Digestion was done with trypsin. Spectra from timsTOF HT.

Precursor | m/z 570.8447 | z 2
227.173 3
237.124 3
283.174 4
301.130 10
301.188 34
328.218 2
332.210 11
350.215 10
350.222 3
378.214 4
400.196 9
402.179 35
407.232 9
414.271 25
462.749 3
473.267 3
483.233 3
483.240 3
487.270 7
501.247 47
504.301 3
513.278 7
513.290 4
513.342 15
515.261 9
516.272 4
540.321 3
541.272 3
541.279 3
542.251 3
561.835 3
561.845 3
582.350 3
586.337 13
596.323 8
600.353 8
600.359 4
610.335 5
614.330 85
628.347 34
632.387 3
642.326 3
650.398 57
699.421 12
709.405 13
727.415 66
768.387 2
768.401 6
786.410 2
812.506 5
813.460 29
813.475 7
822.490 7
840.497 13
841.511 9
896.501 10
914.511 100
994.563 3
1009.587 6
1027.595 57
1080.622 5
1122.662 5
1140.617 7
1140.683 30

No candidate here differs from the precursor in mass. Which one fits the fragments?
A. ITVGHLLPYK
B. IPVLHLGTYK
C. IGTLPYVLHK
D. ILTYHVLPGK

Option: D; peptide: ILTYHVLPGK. Matched b and y ions stand at 3 for A, 2 for B, 2 for C and 14 for D.

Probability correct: 99%
Peak annotations: 301.188 = y3 +PGK, 414.271 = y4 +L, 513.342 = y5 +V, 650.398 = y6 +H, 813.460 = y7 +Y, 407.232 = y7 2+, 914.511 = y8 +T, 1027.595 = y9 +L, 227.173 = b2 +IL, 328.218 = b3 +T, 628.347 = b5 +YH, 727.415 = b6 +V, 840.497 = b7 +L, 994.563 = b9 +PG, 283.174 = y3-H2O, 896.501 = y8-H2O, 1009.587 = y9-H2O, 610.335 = b5-H2O, 709.405 = b6-H2O, 822.490 = b7-H2O, 600.353 = a5, 699.421 = a6, 812.506 = a7, 561.835 = precursor-H2O 2+, 1140.683 = precursor, 301.130 = int YH, 400.196 = int YHV, 402.179 = int TYH, 501.247 = int TYHV, 513.278 = int YHVL, 515.261 = int LTYH